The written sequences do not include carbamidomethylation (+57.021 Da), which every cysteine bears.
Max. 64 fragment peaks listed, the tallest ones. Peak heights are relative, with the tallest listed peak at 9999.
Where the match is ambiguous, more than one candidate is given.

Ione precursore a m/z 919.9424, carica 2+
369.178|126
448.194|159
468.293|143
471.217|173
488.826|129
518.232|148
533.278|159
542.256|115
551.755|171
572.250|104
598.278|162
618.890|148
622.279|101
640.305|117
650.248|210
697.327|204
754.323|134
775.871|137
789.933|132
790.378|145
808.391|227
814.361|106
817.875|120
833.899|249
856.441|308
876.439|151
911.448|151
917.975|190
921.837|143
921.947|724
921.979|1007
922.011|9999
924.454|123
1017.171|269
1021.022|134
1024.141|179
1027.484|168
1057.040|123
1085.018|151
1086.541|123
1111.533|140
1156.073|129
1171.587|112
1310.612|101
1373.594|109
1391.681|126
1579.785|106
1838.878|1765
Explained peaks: 468.29 is y4, 856.44 is y7, 1391.68 is y12, 833.90 is y14(2+), 1171.59 is y10-H2O, 518.23 is b5-NH3, 1838.88 is parent
Likeliest peptide: ATFQSDYAVECVHIAK (very likely)
Mods: only the fixed ones | Elemental formula: C81H123N21O26S | Monoisotopic mass: 1837.8669 Da | Bond coverage: 4 of 15 | Protein's organism: Caulobacter vibrioides | Precursor neutral mass: 1837.870 Da | Order taken from the database: A1-T2, F3-Q4, S5-V9, E10-V12, H13-K16

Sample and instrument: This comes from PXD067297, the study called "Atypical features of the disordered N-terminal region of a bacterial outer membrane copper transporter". Sample organism: Caulobacter vibrioides NA1000. Sample conditions: strain: NA1000; medium: PYE. The proteins were cleaved with trypsin. Spectra from timsTOF Pro.